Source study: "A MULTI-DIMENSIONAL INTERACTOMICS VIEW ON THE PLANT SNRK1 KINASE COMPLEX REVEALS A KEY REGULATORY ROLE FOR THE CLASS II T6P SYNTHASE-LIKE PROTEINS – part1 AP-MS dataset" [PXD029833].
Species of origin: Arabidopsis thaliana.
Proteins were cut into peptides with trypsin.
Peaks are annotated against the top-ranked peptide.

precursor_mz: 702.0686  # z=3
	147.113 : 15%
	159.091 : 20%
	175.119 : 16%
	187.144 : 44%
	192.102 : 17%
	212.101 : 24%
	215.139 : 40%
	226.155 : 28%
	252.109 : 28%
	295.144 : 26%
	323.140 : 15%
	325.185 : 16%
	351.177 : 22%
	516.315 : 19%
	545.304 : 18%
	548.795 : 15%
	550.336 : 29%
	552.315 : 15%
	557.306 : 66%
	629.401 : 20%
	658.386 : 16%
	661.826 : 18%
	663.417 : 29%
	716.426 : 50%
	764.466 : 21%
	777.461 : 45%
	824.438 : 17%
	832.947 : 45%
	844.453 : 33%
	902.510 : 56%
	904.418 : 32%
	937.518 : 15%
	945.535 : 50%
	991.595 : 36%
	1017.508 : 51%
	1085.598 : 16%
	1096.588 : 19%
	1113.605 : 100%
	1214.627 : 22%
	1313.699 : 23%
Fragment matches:
- y1 +K, 147.113
- y4 +LQQ, 516.315
- y5 +L, 629.401
- y6 +S, 716.426
- y7 +W, 902.510
- y9 +PN, 1113.605
- y9²⁺, 557.306
- y16²⁺, 945.535
- b2 +IT, 215.139
- b7, 764.466
- b9 +LN, 991.595
- y9-NH3, 1096.588
- y9-NH3²⁺, 548.795
- a2, 187.144
- int NP, 212.101
- int PK, 226.155
- int PVQ, 325.185
- int PKPVQ, 550.336
- int PVQLN, 552.315
- int PKPVQL, 663.417
- imm(W), 159.091
Rank 1: ITPKPVQLNPNWSLLQQK
Chance of being right: 0.99
Modifications: none
Error: -0.0 ppm
Intensity explained: 60%
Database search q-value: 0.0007
Precursor neutral mass: 2103.184 Da